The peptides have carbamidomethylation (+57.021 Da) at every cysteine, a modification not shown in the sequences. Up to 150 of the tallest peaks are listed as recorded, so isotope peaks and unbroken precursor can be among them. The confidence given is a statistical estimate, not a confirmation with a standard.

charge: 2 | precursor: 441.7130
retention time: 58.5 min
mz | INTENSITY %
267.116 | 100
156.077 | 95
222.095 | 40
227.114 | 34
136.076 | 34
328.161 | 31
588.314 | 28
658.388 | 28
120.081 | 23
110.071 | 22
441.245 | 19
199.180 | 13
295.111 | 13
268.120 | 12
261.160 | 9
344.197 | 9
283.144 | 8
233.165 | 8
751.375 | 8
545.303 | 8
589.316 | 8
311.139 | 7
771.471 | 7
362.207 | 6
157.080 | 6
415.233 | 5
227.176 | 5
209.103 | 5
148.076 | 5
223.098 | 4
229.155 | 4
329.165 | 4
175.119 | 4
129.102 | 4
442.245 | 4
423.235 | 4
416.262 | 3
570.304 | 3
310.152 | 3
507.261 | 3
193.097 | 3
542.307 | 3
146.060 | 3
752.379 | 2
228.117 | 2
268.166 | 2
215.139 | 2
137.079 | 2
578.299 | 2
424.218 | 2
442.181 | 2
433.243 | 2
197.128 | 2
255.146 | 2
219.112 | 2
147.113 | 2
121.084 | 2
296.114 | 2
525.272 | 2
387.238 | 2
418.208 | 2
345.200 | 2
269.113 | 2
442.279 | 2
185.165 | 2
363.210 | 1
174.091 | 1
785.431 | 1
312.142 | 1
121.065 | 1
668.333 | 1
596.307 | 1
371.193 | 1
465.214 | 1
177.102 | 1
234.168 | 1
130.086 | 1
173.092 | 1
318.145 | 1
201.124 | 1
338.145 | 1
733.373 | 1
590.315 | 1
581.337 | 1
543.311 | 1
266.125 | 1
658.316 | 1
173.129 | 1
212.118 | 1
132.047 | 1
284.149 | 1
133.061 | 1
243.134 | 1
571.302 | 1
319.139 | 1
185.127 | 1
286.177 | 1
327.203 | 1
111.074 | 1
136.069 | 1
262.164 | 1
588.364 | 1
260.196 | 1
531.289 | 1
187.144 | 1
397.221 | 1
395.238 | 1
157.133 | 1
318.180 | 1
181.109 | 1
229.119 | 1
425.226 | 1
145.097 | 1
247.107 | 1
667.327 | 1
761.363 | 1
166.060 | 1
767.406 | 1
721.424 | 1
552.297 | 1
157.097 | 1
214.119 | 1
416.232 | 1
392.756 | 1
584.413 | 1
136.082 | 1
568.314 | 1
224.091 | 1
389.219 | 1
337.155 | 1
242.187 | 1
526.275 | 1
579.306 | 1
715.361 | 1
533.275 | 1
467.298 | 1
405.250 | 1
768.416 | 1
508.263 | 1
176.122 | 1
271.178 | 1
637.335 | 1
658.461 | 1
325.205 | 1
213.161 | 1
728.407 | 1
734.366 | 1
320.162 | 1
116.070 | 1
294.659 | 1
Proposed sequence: MYGNEIR
ID confidence: fair, 70%
Runners-up: none of these (speculative, 30%)
Precursor neutral mass: 881.411 Da
Peak labels: imm. Y = 136.08; imm. Y isotope = 137.08; y1 = 175.12; y1 isotope = 176.12; a2 = 267.12; a2 isotope = 268.12; y2-NH3 = 271.18; y5++ = 294.66; b2 = 295.11; b2 isotope = 296.11; y4 = 531.29; y5-H2O = 570.30; y5 = 588.31; y5 isotope = 589.32; y5 2nd isotope = 590.32; y6-H2O = 733.37; y6 = 751.38; y6 isotope = 752.38

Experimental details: Peptides were produced with trypsin as the protease. Acquired on Orbitrap Exploris 480 with HCD.